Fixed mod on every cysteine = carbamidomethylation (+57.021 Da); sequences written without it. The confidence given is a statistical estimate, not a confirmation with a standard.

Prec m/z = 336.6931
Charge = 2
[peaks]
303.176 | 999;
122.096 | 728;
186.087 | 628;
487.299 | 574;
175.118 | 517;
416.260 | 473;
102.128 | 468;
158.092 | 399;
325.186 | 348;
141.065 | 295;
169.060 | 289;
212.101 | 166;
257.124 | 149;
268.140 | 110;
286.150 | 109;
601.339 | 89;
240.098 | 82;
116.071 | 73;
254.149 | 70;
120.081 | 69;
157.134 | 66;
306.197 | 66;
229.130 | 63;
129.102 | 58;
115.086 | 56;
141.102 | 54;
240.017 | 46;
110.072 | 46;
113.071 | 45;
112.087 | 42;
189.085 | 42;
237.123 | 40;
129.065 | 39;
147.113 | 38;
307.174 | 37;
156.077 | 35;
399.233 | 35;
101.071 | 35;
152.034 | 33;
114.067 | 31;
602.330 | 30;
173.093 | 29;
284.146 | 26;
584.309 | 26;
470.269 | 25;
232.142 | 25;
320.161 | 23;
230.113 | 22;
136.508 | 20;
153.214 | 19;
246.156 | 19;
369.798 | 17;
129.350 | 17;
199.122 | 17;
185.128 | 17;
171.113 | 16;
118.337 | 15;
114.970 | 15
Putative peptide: ANAIGAR [99%]
Explained intensity: 59%; Bonds covered: 6 of 6
Matched peaks: 175.118 y1 +R | 246.156 y2 +A | 303.176 y3 +G | 416.260 y4 +I | 487.299 y5 +A | 601.339 y6 +N | 186.087 b2 +AN | 257.124 b3 +A | 286.150 y3-NH3 | 399.233 y4-NH3 | 470.269 y5-NH3 | 584.309 y6-NH3 | 169.060 b2-NH3 | 240.098 b3-NH3 | 158.092 a2 | 229.130 a3 | 101.071 int(GA-CO) | 129.065 int(GA) | 157.134 int(AI-CO) | 171.113 int(IG) | 185.128 int(AI) | 112.087 Imm-R-NH3

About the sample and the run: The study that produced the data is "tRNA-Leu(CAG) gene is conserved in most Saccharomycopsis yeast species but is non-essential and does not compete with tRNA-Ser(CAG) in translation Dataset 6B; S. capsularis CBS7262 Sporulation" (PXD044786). The sample analysed here came from Saccharomycopsis capsularis. Conditions of this sample: strain: CBS7262; material: cells; treatment: sporulation conditions; medium: YM agar; time: 24 days at 25°C. Peptides were generated by digestion with trypsin. Run on Q Exactive. Fragment peaks have been charge-reduced to 1+ wherever their charge could be determined.